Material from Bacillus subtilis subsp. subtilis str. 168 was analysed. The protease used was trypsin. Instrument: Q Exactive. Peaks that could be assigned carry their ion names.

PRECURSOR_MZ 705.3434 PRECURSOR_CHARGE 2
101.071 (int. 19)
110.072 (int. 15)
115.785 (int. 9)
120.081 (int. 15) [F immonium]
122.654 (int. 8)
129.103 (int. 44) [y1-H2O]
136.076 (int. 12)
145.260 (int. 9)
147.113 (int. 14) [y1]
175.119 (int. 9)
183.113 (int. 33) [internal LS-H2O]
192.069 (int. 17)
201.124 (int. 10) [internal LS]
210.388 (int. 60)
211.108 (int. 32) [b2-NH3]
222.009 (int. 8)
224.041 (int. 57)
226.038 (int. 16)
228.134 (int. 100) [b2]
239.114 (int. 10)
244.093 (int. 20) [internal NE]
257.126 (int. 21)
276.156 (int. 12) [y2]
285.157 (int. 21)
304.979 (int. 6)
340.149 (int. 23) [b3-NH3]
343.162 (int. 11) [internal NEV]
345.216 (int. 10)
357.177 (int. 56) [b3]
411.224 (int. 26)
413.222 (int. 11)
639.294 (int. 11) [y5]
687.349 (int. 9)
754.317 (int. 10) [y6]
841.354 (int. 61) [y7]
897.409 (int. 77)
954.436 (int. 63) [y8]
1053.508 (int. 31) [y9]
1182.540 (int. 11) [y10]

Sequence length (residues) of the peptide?
Number of residues: 12.

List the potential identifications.
LNEVLSDTFDEK
Probability correct: 99%
Competing matches: none

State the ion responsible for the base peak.
For m/z 228.134, the assignment is b2: the first 2 residues (LN), charge 1+.

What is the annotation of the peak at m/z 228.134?
m/z 228.134 is due to b2, that is, the first 2 residues (LN), charge 1+.

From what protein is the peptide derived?
Nuclease SbcCD subunit D (sbcD, P23479), residues 138 to 149.